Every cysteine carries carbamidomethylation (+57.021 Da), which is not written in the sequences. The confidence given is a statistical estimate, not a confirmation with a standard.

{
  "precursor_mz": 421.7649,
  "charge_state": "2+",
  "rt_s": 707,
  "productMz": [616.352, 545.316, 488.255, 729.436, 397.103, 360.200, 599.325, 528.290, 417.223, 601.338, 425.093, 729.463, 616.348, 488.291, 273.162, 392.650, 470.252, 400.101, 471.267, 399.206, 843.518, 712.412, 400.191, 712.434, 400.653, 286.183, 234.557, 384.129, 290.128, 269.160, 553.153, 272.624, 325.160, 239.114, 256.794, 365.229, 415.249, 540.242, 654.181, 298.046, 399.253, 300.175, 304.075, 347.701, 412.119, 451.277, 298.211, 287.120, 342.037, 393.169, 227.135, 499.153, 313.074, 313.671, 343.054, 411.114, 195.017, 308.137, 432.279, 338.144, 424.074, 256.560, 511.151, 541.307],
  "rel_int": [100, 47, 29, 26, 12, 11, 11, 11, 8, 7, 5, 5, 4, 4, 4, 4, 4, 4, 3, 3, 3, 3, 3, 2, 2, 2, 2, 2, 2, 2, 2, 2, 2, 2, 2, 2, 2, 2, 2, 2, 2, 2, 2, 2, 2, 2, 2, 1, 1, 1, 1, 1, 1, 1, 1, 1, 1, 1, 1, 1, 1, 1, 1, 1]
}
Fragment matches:
m/z 488.291: y4
m/z 545.316: y5 +G
m/z 273.162: y5++
m/z 616.352: y6 +A
m/z 729.436: y7 +L
m/z 298.211: b3 +LLA
m/z 286.183: y2-NH3
m/z 471.267: y4-NH3
m/z 528.290: y5-NH3
m/z 599.325: y6-NH3
m/z 712.412: y7-NH3
m/z 399.206: internal GGQR
Proposed sequence: LLAGGQRK
Confidence in the match: very strong, 99%
Lower-ranked matches: none
Modifications: none
Calculated monoisotopic mass: 841.5134 Da
Share of listed intensity explained: 57%
Bond coverage: 4 of 7
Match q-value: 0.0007
From protein: Aldehyde dehydrogenase (CCNA_03695, A0A0H3CCV8)
Residues: 366-373
Observed mass: 841.515 Da

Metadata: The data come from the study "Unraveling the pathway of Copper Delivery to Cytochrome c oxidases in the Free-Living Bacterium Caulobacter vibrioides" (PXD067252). This sample is of Caulobacter vibrioides NA1000 origin. Conditions of this sample: strain: NA1000; material: whole cells. Protein cleavage by trypsin. Measurements were performed with timsTOF Pro as the instrument.